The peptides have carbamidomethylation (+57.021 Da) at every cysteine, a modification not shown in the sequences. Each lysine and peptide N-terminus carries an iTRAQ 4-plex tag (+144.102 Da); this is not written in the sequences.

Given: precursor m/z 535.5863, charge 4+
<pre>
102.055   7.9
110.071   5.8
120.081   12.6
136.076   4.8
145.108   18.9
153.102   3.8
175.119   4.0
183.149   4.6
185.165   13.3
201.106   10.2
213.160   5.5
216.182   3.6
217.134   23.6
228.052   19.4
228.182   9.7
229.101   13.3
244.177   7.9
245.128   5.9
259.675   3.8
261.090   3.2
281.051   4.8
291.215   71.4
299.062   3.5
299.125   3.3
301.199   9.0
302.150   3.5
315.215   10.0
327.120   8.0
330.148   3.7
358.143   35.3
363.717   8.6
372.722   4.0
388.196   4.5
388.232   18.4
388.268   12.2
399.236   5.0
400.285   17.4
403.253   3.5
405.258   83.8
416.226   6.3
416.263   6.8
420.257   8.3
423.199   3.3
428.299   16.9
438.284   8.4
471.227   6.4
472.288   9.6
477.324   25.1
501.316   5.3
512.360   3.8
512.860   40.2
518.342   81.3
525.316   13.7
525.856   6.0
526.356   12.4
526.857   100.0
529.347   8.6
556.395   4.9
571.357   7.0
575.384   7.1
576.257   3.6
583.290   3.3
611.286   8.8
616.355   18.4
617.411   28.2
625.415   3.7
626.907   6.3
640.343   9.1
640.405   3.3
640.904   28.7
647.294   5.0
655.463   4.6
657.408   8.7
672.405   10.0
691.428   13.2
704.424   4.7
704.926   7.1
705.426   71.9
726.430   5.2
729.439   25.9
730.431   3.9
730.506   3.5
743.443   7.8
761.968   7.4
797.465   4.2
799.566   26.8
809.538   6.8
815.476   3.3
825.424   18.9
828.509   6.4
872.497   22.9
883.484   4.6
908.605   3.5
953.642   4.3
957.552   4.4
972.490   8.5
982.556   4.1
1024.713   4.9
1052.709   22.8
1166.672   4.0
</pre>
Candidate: VAIVKPGVPMEIVLNK
Conf.: firm, 99%
Molecular formula: C91[13C]9H175N22[15N]3O23S
Calculated mass: 2138.3226 Da
Precursor error: -3.1 ppm
Protein: Hypoxia up-regulated protein 1 (Hyou1, Q9JKR6)
Neutral mass: 2138.316 Da
Stretches of unproven order: V4-K5, P6-G7
Interpreted peaks: 102.06 = imm. E | 145.11 = cleaved tag | 185.17 = internal IV-CO | 201.11 = internal PM-CO | 213.16 = internal IV | 216.18 = a1 | 229.10 = internal PM | 244.18 = b1 | 259.68 = y3++ | 261.09 = internal ME | 291.22 = y1 | 315.22 = b2 | 358.14 = internal PME | 388.23 = y2-NH3 | 400.29 = b5++ | 405.26 = y2 | 428.30 = b3 | 471.23 = internal PMEI | 477.32 = b7++ | 501.32 = y3-NH3 | 518.34 = y3 | 526.86 = b8++ | 556.40 = internal AIVK | 571.36 = y13+++ | 575.38 = b9++ | 611.29 = internal PGVPME | 617.41 = y4 | 640.90 = b10++ | 705.43 = b11++ | 761.97 = b12++ | 799.57 = b5 | 953.64 = b7 | 1024.71 = a8 | 1052.71 = b8

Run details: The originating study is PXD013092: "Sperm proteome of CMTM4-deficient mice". The sample analysed here came from Mus musculus. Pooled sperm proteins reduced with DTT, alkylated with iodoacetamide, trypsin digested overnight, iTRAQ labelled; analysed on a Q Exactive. The sample: material: sperm; itraq mix: Cmtm4 knockout and wild type. The digest was prepared with trypsin. Instrument | Q Exactive.